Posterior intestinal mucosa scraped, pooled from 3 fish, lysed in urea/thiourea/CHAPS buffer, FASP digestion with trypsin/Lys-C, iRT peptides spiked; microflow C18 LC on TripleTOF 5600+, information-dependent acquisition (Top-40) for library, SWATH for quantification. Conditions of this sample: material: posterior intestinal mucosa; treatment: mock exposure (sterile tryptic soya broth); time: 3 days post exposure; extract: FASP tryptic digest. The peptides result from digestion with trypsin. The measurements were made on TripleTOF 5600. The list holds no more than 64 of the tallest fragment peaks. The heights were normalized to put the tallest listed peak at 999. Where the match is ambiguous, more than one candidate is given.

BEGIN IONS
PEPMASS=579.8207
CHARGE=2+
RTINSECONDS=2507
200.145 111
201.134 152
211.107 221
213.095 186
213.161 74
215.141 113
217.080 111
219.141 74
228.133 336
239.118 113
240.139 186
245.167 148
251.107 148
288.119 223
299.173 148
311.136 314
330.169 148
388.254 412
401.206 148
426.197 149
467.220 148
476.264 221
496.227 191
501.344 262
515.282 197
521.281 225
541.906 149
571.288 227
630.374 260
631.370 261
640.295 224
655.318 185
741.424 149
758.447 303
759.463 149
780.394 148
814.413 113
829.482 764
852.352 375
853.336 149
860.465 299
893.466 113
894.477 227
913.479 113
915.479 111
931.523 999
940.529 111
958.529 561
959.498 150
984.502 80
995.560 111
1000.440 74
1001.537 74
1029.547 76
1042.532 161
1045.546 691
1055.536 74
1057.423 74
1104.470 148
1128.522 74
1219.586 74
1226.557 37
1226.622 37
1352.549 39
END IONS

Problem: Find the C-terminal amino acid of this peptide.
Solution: Residue: lysine (K).

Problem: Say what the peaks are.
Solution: 388.254 y3 +LQK; 501.344 y4 +I; 758.447 y6 +QE; 829.482 y7 +A; 958.529 y8 +E; 1045.546 y9 +S; 330.169 b3 +LSE; 401.206 b4 +A; 741.424 y6-NH3; 940.529 y8-H2O; 640.295 b6-H2O; 288.119 internal-SEA

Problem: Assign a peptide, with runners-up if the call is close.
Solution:
#1 LSEAQEILQK (high)

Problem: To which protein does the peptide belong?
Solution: Laminin subunit alpha-4 (GSONMT00071136001, A0A060WBK1), residues 606 to 615 (other genes whose proteins hold it: 3).

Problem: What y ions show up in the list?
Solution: y3, y4, y6, y7, y8 and y9.